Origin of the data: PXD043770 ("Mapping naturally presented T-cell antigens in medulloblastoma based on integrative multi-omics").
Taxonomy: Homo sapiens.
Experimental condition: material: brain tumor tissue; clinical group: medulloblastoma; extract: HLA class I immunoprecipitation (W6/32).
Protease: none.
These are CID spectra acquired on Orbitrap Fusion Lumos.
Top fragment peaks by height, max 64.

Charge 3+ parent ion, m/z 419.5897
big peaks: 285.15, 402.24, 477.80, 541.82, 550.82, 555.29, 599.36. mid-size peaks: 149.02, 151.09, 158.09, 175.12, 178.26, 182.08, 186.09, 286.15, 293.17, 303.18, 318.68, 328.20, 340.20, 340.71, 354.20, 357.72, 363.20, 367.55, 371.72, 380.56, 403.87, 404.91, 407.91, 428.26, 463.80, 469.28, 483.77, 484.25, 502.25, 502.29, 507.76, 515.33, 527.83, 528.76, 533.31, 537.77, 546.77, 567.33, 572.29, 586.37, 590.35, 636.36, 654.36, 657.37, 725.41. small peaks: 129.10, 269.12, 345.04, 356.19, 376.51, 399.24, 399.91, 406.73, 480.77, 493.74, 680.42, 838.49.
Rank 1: RIRTGSALVQR 99%
Calculated mass: 1255.7473 Da
Mass error: -0.0 ppm
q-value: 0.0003
Species: Homo sapiens
Precursor neutral mass: 1255.747 Da
Order not fixed by the main ion series: I2-S6
Annotation: 175.12 [y(1)], 303.18 [y(2)], 402.24 [y(3)], 515.33 [y(4)], 586.37 [y(5)], 550.82 [y(10)(2+)], 371.72 [b(7)(2+)], 428.26 [b(8)(2+)], 477.80 [b(9)(2+)], 541.82 [b(10)(2+)], 158.09 [y(1)-17], 286.15 [y(2)-17], 328.20 [y(6)-18(2+)], 567.33 [b(5)-17], 725.41 [b(7)-17], 363.20 [b(7)-17(2+)], 838.49 [b(8)-17], 469.28 [b(9)-17(2+)], 533.31 [b(10)-17(2+)]